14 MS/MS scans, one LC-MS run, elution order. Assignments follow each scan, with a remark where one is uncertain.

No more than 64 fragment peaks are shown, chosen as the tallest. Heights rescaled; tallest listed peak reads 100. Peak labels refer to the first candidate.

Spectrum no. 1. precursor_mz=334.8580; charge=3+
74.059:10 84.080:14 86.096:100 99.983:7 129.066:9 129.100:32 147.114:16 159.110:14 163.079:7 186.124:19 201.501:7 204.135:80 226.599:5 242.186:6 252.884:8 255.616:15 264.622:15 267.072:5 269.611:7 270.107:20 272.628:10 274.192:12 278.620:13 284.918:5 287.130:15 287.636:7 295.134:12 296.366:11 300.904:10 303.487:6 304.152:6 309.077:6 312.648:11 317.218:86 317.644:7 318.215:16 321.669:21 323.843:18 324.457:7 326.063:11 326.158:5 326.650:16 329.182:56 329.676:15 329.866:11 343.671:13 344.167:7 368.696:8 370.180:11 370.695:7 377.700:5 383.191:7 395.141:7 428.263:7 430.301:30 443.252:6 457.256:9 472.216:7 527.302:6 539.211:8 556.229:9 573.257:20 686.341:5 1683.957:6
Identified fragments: 147.114: y1 | 74.059: y1++ | 204.135: y2 | 317.218: y3 | 159.110: y3++ | 430.301: y4 | 573.257: b5 | 287.130: b5++ | 686.341: b6 | 343.671: b6++ | 129.100: y1-H2O | 556.229: b5-NH3 | 278.620: b5-NH3++ | 329.182: precursor-NH3+++ | 84.080: immonium K-NH3 | 86.096: immonium L/I
Suggested sequence: TKDNNLLGK
Match probability: 25%
Close rivals: KLNSGAS[Formyl]LGK (prob. 10%)

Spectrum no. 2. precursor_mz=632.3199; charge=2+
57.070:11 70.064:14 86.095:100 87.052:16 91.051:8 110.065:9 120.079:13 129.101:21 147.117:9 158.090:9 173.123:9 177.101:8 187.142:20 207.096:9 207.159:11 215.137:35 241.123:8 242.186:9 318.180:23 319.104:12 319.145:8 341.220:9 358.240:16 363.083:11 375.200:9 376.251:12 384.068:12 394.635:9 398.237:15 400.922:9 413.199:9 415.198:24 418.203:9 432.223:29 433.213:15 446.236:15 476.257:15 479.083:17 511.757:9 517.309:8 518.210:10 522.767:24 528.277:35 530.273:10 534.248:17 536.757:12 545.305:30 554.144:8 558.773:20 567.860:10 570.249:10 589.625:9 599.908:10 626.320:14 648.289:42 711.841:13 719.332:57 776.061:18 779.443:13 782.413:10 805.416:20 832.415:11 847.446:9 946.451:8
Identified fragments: none
Suggested sequence: unassigned

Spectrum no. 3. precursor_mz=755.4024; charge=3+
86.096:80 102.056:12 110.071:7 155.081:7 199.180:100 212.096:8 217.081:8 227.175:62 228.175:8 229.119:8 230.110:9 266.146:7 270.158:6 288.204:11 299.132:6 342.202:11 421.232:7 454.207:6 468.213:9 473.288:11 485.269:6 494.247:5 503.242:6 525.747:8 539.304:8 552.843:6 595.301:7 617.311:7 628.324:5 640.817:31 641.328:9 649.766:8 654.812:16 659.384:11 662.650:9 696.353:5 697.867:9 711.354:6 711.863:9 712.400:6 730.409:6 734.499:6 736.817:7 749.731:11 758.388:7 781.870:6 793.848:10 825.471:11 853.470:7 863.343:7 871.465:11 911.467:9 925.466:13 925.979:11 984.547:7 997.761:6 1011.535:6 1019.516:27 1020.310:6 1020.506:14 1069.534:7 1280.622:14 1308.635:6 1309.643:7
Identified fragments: 288.204: y2 | 539.304: y5 | 270.158: y5++ | 853.470: y8 | 1069.534: y10 | 1280.622: y12 | 640.817: y12++ | 911.467: y17++ | 1019.516: y19++ | 227.175: b2 | 342.202: b3 | 758.388: b7 | 871.465: b8 | 984.547: b9 | 199.180: a2 | 749.731: precursor-NH3+++ | 217.081: int S[Formyl]T | 229.119: int IS[Formyl] | 299.132: int PNS | 86.096: immonium L/I | 110.071: immonium H
Suggested sequence: LIS[Formyl]TSEVILPNSENTVGGHLR
Match probability: 50%
Close rivals: LISTS[Formyl]EVILPNSENTVGGHLR (prob. 35%)
Too few site-determining ions to place the modification firmly.

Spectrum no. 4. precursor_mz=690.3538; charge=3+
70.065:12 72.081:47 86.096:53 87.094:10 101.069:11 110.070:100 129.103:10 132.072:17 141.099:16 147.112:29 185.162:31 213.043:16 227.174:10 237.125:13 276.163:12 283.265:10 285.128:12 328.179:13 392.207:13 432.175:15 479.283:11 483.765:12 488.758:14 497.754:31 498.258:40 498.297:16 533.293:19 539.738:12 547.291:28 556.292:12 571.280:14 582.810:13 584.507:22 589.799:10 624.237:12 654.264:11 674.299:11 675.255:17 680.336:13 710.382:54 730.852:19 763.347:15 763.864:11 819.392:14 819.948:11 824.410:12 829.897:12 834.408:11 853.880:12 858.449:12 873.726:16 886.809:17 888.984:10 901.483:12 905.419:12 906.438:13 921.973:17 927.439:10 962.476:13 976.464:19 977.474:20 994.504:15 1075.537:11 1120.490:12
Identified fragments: 147.112: y1 | 905.419: y7 | 976.464: y8 | 1075.537: y9 | 680.336: y11++ | 498.297: b4 | 710.382: b6 | 994.504: b8 | 497.754: b8++ | 547.291: b9++ | 582.810: b10++ | 819.392: b14++ | 129.103: y1-H2O | 977.474: b8-NH3 | 488.758: b8-H2O++ | 227.174: int LL | 70.065: immonium P | 72.081: immonium V | 86.096: immonium L/I | 110.070: immonium H
Suggested sequence: [Formyl]-SLLRPDFHVAAQNC[Carbamidomethyl]WVK
Match probability: 65%
Close rivals: S[Formyl]LLRPDFHVAAQNC[Carbamidomethyl]WVK (prob. 15%)
Too few site-determining ions to place the modification firmly.

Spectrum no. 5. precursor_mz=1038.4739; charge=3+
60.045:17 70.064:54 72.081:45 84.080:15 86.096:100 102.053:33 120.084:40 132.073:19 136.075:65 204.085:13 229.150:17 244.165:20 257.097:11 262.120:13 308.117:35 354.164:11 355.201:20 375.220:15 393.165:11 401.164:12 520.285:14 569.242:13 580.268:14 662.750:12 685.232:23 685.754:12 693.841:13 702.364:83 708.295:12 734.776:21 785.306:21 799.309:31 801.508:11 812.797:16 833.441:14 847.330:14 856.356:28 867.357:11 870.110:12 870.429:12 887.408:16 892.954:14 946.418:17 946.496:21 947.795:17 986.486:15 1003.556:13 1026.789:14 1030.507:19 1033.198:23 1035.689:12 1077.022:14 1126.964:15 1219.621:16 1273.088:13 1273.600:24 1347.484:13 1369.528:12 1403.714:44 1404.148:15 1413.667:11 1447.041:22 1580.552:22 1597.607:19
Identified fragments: 244.165: y2 | 833.441: y7 | 1003.556: y9 | 1219.621: y11 | 1403.714: y13 | 702.364: y13++ | 1273.088: y22++ | 569.242: b5 | 1597.607: b13 | 355.201: y3-NH3 | 693.841: y13-NH3++ | 799.309: b7-H2O | 60.045: a1 | 262.120: int FN | 401.164: int PSDT | 70.064: immonium P | 72.081: immonium V | 84.080: immonium K-NH3 | 86.096: immonium L/I | 102.053: immonium E | 136.075: immonium Y | 1273.600: y22++ iso1
Suggested sequence: SGYFNPEMEEYVEIPSDTGITFNVQPK with a sodium ion in place of a proton (+21.982 Da) (unlocalised)
Match probability: 40%
Close rivals: nothing close

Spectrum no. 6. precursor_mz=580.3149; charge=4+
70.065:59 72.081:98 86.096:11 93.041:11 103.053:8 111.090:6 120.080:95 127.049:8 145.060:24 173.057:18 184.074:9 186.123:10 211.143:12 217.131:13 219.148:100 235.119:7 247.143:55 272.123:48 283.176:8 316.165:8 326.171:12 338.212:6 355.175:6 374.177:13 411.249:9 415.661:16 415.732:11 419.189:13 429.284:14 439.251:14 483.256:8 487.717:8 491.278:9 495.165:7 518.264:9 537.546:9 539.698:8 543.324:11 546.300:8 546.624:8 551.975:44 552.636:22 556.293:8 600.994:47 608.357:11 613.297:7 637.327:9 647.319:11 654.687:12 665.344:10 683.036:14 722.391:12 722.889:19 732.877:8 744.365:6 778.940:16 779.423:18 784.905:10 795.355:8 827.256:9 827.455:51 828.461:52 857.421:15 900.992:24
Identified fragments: none
Suggested sequence: unassigned

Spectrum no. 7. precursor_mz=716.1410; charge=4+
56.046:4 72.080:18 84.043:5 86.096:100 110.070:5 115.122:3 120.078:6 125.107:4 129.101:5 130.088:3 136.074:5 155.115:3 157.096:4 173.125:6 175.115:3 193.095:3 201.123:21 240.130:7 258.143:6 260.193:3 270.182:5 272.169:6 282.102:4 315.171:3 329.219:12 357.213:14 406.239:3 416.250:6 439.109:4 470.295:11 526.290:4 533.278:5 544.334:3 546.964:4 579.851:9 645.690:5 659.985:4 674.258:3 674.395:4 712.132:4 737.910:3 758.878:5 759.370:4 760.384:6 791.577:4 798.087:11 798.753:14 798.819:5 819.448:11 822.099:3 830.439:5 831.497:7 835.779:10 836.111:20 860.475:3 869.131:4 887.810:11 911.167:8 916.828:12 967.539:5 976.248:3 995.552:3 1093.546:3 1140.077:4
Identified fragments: none
Suggested sequence: not identified

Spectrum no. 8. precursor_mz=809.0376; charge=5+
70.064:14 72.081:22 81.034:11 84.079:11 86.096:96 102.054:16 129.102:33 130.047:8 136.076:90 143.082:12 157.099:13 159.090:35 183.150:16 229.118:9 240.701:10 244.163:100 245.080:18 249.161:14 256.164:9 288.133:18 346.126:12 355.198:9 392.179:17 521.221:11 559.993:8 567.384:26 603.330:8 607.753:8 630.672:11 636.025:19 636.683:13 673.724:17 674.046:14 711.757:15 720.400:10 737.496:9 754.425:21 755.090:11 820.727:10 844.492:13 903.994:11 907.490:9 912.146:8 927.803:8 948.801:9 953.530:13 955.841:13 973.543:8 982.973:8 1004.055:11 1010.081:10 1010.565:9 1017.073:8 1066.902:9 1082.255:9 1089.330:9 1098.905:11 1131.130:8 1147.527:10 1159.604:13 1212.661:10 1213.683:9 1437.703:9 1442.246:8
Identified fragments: none
Suggested sequence: unknown

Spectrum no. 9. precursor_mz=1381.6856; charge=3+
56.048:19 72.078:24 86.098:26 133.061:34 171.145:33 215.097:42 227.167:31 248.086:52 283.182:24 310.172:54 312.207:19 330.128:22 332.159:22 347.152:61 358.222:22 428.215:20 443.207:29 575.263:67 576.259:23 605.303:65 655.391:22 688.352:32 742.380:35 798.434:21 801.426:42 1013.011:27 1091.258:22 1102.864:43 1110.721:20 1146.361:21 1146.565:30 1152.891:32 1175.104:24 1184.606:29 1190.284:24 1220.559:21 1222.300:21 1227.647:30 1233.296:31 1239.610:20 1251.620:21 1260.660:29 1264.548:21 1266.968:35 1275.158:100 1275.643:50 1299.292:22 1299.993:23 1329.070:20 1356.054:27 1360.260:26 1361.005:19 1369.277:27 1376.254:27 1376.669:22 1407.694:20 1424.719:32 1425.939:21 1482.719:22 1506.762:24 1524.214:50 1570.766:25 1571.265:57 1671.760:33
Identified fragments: 133.061: y1 | 248.086: y2 | 347.152: y3 | 575.263: y5 | 688.352: y6 | 801.426: y7 | 605.303: b5 | 742.380: b15++ | 1175.104: b23++ | 1239.610: b24++ | 1275.158: b25++ | 1424.719: b28++ | 1570.766: b30++ | 330.128: y3-NH3 | 428.215: y4-H2O | 1013.011: b20-NH3++ | 72.078: immonium V | 86.098: immonium L/I | 1571.265: b30++ iso1
Suggested sequence: FRSDVPQGGLANVAATVMNLHGLEAPSN[Deamidated]YETTLIEVVDN
Match probability: 70%
Close rivals: FRSDVPQGGLANVAATVMNLHGLEAPSNYETTLIEVVDN selected as M+1 (prob. 5%); FRSDVPQGGLANVAATVMN[Deamidated]LHGLEAPSNYETTLIEVVDN (prob. 5%)

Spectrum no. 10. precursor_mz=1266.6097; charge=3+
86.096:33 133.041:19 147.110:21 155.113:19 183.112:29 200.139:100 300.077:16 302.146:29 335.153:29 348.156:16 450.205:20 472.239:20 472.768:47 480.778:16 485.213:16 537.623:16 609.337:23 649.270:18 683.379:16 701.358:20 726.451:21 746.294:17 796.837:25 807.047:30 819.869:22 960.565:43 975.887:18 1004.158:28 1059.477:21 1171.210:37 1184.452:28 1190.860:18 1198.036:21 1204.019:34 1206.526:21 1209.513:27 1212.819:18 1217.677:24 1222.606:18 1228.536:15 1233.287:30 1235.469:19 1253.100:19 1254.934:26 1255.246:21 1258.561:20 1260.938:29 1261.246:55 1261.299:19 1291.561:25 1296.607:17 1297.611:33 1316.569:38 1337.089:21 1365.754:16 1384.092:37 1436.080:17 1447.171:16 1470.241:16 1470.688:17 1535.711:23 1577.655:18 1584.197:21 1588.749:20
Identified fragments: none
Suggested sequence: unidentified

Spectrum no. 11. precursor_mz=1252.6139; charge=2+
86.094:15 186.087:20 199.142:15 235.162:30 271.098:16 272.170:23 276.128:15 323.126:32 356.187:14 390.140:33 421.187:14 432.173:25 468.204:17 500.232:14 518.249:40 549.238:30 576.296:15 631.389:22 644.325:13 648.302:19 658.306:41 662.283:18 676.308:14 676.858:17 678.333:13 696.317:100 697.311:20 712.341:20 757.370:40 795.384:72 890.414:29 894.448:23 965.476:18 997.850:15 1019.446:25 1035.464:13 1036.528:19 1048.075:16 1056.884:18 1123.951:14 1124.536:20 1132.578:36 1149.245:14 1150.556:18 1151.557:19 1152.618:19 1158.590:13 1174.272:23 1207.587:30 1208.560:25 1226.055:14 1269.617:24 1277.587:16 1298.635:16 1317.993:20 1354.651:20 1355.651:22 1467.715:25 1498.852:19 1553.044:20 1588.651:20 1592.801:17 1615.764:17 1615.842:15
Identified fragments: none
Suggested sequence: unknown

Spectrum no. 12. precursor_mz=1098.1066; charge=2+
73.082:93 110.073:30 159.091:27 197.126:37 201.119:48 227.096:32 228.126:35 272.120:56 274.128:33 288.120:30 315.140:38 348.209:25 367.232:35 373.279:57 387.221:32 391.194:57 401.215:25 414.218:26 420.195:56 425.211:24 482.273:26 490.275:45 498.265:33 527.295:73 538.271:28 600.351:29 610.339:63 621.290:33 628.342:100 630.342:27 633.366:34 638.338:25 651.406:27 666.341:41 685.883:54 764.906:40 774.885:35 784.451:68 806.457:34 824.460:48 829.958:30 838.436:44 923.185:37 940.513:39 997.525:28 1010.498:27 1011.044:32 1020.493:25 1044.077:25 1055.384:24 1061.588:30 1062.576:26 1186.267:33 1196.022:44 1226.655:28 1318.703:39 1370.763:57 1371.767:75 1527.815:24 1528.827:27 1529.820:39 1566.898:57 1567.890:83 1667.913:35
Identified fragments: 373.279: y3 | 1370.763: y14 | 685.883: y14++ | 1566.898: y16 | 1667.913: y17 | 414.218: b4 | 527.295: b5 | 628.342: b6 | 824.460: b8 | 610.339: b6-H2O | 806.457: b8-H2O | 600.351: a6 | 401.215: int WIT | 498.265: int WITP | 159.091: immonium W | 1371.767: y14 iso1 | 1567.890: y16 iso1
Suggested sequence: VAGWITPVPGGVGPMTVAMLLK selected as M+1
Match probability: 60%
Close rivals: nothing close

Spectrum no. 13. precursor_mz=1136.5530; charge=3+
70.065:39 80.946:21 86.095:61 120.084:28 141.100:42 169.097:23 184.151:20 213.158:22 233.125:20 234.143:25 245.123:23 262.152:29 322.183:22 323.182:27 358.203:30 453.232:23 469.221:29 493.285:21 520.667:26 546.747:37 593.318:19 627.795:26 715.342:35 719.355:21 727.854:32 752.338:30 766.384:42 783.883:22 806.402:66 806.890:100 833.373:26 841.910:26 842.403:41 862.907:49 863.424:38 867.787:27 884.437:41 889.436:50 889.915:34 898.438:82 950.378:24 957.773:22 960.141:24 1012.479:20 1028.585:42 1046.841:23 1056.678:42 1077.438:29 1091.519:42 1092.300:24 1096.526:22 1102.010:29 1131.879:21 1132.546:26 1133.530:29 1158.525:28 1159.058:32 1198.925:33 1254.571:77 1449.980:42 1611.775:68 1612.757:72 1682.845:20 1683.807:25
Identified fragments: 322.183: y2 | 752.338: y5 | 1091.519: y8 | 1254.571: y9 | 627.795: y9++ | 1611.775: y12 | 806.402: y12++ | 1682.845: y13 | 841.910: y13++ | 1612.757: b16 | 863.424: b17++ | 1159.058: b22++ | 889.436: y14-H2O++ | 889.915: b18-H2O++ | 70.065: immonium P | 86.095: immonium L/I | 120.084: immonium F
Suggested sequence: TGWDTPIHVDAASGGFIAPFLYPELEWDFR
Match probability: 60%
Close rivals: nothing close

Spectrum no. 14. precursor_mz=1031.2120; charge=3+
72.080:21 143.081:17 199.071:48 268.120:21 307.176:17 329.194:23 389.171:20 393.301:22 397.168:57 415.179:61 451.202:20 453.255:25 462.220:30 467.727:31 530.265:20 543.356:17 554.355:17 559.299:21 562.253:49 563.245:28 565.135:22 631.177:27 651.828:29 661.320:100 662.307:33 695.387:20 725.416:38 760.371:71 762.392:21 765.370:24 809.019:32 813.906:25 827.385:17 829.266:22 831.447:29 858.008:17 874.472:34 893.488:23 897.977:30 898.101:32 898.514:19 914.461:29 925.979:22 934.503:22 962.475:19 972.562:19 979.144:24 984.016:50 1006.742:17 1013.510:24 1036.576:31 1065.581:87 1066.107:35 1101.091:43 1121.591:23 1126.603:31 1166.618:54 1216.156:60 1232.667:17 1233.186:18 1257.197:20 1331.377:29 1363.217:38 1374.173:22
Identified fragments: 462.220: y4 | 898.514: y8 | 972.562: y17++ | 1065.581: y19++ | 1101.091: y20++ | 1166.618: y21++ | 1216.156: y22++ | 415.179: b4 | 562.253: b5 | 661.320: b6 | 962.475: b9 | 1257.197: y23-NH3++ | 397.168: b4-H2O | 72.080: immonium V
Suggested sequence: [Formyl]-GISEFVVMAADTEPLEILLHLPLLAEDK
Match probability: 35%
Close rivals: nothing close

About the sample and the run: Species of origin: Morus alba. Experimental condition: material: suspension culture cells; extract: total protein, phenol extraction, tryptic digest; time: 72 h. Enzymatic digestion was performed using trypsin. Instrument: 6550 iFunnel Q-TOF LC/MS (fragmentation by CID).